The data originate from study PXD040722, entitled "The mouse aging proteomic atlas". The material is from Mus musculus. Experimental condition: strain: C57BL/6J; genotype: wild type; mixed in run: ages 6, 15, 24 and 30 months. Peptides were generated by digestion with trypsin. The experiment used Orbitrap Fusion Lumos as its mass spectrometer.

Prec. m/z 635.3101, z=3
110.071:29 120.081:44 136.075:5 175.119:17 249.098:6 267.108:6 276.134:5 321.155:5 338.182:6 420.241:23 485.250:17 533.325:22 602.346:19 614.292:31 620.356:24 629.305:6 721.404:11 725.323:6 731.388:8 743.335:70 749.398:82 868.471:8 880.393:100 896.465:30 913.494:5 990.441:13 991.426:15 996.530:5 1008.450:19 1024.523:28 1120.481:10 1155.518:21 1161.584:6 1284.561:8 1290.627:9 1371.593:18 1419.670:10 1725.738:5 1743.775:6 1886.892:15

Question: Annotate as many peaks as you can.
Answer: 110.071 [H immonium]; 120.081 [F immonium]; 136.075 [Y immonium]; 175.119 [y1]; 249.098 [int. HE-18]; 267.108 [int. HE]; 276.134 [int. FQ]; 321.155 [y2-17]; 338.182 [y2]; 420.241 [b1]; 485.250 [y3]; 533.325 [b2]; 602.346 [b3-18]; 614.292 [y4]; 620.356 [b3]; 629.305 [parent-18^3+]; 721.404 [a4]; 725.323 [y5-18]; 731.388 [b4-18]; 743.335 [y5]; 749.398 [b4]; 868.471 [a5]; 880.393 [y6]; 896.465 [b5]; 990.441 [y7-18]; 991.426 [y7-17]; 996.530 [a6]; 1008.450 [y7]; 1024.523 [b6]; 1155.518 [y8]; 1161.584 [b7]; 1284.561 [y9]; 1290.627 [b8]; 1371.593 [y10]; 1419.670 [b9]

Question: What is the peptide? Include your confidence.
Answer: {"[TMTpro]-DISEFQHEEFYR": "99%"}

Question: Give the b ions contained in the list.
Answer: b1, b2, b3, b4, b5, b6, b7, b8 and b9.